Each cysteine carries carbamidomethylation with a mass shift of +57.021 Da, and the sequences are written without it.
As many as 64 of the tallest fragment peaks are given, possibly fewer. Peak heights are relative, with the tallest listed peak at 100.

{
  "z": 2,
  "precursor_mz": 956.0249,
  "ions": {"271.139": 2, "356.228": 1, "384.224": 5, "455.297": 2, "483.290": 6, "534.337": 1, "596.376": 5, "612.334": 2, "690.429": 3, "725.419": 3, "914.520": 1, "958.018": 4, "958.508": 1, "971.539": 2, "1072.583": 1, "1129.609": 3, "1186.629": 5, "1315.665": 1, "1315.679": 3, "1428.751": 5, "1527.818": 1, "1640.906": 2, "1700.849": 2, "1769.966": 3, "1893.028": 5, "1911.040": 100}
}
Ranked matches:
- AAQLVLEGGTGSHGVFLVR | 99%
PTMs: none
Elemental formula: C85H139N25O25
Calculated mass: 1910.0374 Da
Precursor mass error: -1.1 ppm
From protein: SH2B adapter protein 1 (Sh2b1, Q91ZM2)
Protein positions: 537-555
Taxon: Mus musculus
Order not shown by the fragments: A1-Q3, S12-H13, G14-V15, F16-R19
Ions assigned:
m/z 271.139: b3
m/z 356.228: a4
m/z 384.224: b4
m/z 455.297: a5
m/z 483.290: b5
m/z 534.337: y4
m/z 596.376: b6
m/z 690.429: y6
m/z 725.419: b7
m/z 914.520: y8
m/z 971.539: y9
m/z 1072.583: y10
m/z 1129.609: y11
m/z 1186.629: y12
m/z 1315.679: y13
m/z 1428.751: y14
m/z 1527.818: y15
m/z 1640.906: y16
m/z 1911.040: precursor

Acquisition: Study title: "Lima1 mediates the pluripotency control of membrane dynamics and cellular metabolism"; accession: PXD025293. The biological source of the sample is Mus musculus. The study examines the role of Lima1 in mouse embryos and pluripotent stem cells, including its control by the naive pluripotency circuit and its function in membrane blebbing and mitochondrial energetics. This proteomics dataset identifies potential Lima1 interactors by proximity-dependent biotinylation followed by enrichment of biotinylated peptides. Experimental condition: treatment: proximity-dependent biotinylation of Lima1 interactors; extract: anti-biotin antibody enrichment of biotinylated peptides. The sample was digested using trypsin. Instrument | timsTOF Pro. Peaks come from MaxQuant's processed lists, in which most multiply charged fragments are given as 1+.